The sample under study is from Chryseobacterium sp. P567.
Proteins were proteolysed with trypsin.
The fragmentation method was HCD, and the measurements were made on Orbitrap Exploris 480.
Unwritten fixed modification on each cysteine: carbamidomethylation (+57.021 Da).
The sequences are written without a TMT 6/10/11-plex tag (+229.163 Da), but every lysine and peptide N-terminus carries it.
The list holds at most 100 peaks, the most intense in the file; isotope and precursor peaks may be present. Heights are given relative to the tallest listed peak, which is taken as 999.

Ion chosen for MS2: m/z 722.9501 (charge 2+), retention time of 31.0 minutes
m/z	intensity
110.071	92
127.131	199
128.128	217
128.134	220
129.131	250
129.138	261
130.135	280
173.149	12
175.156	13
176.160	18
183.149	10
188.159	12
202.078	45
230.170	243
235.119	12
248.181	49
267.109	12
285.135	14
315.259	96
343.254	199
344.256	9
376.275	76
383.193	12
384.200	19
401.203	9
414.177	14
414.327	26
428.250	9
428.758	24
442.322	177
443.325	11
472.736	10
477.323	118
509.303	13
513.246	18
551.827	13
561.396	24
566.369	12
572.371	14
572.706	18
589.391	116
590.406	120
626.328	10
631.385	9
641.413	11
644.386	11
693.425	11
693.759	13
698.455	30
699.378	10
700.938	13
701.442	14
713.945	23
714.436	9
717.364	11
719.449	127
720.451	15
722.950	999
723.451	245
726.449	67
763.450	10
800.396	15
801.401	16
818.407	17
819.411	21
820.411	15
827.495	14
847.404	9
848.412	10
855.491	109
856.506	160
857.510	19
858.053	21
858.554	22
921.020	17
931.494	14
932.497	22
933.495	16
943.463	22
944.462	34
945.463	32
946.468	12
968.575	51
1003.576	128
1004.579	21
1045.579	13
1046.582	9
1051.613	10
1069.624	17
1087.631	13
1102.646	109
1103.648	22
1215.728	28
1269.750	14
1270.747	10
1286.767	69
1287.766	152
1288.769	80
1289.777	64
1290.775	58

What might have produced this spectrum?
- IVFHEITK, 99%

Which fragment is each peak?
110.071 imm. H
127.131 reporter ion
128.128 reporter ion
128.134 reporter ion
129.131 reporter ion
129.138 reporter ion
130.135 reporter ion
230.170 whole tag
267.109 internal HE
285.135 internal FH
315.259 a(1)
343.254 b(1)
344.256 b(1) iso1
376.275 y(1)
384.200 internal VFH
414.177 internal FHE
414.327 a(2)
428.250 b(5)++
428.758 y(5)++
442.322 b(2)
443.325 b(2) iso1
477.323 y(2)
513.246 internal VFHE
551.827 y(7)++
561.396 a(3)
589.391 b(3)
590.406 y(3)
698.455 a(4)
701.442 y(4)-H2O
713.945 precursor-H2O++
714.436 precursor-NH3++
719.449 y(4)
720.451 y(4) iso1
722.950 precursor++
723.451 precursor++ iso1
726.449 b(4)
827.495 a(5)
855.491 b(5)
856.506 y(5)
857.510 y(5) iso1
968.575 b(6)
1003.576 y(6)
1004.579 y(6) iso1
1051.613 b(7)-H2O
1069.624 b(7)
1102.646 y(7)
1103.648 y(7) iso1

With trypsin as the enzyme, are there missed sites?
None present.

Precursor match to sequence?
Calculation gives m/z 722.9500, hence an error of +0.1 ppm.

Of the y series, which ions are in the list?
y1, y2, y3, y4, y5, y6 and y7.

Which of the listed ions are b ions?
b1, b2, b3, b4, b5, b6 and b7.